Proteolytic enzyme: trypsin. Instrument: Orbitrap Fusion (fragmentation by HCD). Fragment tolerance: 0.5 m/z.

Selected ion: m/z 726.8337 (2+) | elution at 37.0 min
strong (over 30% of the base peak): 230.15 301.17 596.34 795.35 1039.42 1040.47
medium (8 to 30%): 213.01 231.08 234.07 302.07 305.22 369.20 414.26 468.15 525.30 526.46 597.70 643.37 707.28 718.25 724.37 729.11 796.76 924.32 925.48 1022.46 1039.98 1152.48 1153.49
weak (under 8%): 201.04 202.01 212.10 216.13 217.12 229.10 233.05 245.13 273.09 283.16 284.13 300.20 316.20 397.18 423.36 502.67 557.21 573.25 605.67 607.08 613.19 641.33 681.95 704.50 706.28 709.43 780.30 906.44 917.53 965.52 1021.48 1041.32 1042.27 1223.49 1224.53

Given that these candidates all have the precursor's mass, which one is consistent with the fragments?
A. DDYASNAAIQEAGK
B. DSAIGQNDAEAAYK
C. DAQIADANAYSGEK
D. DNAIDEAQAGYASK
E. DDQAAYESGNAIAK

Option D: DNAIDEAQAGYASK. Matching the b and y ions to the spectrum gives 1 for A, 0 for B, 0 for C, 15 for D and 2 for E.

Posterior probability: 99%
Peak identities: b(2) 230.15; b(3) 301.17; y(10) 1039.42; y(6) 596.34; y(8) 795.35; y(11) 1152.48; y(5) 525.30; y(9) 924.32; y(7) 724.37; y(2) 234.07; y(11) isotope 1153.49; y(3) 305.22; y(7)-NH3 707.28; b(4) 414.26; y(5) isotope 526.46; b(7) 729.11; b(2)-NH3 213.01; y(4) 468.15; y(9) isotope 925.48; y(10)-NH3 1022.46; b(3)-H2O 283.16; y(12) 1223.49; b(2)-H2O 212.10; a(2) 202.01; a(3) 273.09; y(9)-H2O 906.44; y(10)-H2O 1021.48; y(7)-H2O 706.28; y(2)-H2O 216.13; b(6)-NH3 641.33; y(12) isotope 1224.53; b(4)-NH3 397.18